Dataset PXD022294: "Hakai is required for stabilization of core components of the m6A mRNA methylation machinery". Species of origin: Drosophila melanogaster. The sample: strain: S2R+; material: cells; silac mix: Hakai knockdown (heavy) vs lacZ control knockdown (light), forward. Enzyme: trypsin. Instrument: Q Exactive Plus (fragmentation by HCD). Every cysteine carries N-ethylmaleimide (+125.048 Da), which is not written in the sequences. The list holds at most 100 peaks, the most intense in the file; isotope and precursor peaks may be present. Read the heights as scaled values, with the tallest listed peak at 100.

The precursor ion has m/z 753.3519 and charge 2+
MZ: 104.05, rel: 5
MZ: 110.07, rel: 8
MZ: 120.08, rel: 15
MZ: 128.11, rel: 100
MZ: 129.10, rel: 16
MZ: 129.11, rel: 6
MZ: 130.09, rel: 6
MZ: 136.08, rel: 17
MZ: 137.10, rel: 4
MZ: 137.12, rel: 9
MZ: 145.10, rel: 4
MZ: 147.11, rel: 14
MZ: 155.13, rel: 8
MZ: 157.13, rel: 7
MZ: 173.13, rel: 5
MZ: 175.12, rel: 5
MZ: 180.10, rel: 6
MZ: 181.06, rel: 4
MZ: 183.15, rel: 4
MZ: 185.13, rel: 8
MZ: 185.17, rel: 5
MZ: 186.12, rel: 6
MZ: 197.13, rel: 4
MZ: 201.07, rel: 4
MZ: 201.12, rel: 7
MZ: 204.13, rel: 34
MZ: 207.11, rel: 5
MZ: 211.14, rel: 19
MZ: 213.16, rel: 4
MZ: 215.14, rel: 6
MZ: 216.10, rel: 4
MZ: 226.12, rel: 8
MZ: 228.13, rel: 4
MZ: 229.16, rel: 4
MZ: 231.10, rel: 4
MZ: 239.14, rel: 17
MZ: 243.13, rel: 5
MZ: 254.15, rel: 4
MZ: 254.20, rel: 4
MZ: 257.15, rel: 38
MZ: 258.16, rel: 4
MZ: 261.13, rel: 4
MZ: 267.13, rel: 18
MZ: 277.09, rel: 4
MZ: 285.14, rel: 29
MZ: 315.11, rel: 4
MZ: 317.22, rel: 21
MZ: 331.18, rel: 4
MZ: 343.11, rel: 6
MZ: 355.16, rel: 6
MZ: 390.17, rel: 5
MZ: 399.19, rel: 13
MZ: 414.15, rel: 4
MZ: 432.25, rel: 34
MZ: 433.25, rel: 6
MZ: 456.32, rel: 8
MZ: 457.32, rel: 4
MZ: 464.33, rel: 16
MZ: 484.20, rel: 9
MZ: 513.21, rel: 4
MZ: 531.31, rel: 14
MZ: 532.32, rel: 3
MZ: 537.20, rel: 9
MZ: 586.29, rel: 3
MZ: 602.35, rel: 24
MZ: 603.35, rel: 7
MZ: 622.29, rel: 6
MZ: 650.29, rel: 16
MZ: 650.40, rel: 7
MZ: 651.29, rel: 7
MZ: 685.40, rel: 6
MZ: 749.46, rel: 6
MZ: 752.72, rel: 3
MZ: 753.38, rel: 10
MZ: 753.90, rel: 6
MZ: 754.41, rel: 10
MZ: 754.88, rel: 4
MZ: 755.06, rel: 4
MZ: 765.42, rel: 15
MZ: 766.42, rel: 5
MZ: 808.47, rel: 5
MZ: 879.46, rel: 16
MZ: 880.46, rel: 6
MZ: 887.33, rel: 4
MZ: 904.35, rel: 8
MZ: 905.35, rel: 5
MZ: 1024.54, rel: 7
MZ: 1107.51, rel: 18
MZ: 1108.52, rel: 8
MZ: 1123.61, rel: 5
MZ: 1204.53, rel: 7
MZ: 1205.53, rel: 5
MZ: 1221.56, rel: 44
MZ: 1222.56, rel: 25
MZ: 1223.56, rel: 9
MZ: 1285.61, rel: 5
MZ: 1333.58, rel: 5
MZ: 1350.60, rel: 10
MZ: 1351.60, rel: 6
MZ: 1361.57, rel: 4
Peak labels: 128.11 a1 | 129.10 y1-H2O | 129.11 a1 isotope | 130.09 y1-NH3 | 136.08 Imm-Y | 147.11 y1 | 186.12 y2-H2O | 204.13 y2 | 257.15 a2 | 258.16 a2 isotope | 267.13 b2-H2O | 285.14 b2 | 315.11 internal NC-CO | 317.22 y3 | 343.11 internal NC | 399.19 b3 | 432.25 y4 | 433.25 y4 isotope | 531.31 y5 | 532.32 y5 isotope | 602.35 y6 | 603.35 y6 isotope | 765.42 y7 | 766.42 y7 isotope | 879.46 y8 | 880.46 y8 isotope | 887.33 b6-NH3 | 904.35 b6 | 905.35 b6 isotope | 1107.51 y9 | 1108.52 y9 isotope | 1204.53 y10-NH3 | 1205.53 y10-NH3 isotope | 1221.56 y10 | 1222.56 y10 isotope | 1223.56 y10 2nd isotope | 1333.58 y11-NH3 | 1350.60 y11 | 1351.60 y11 isotope
Proposed sequence: [+42.0106]-LENCNYAVDLGK
P(correct): 0.80
Alternatives: something else (prob. 0.20)
Precursor neutral mass: 1504.689 Da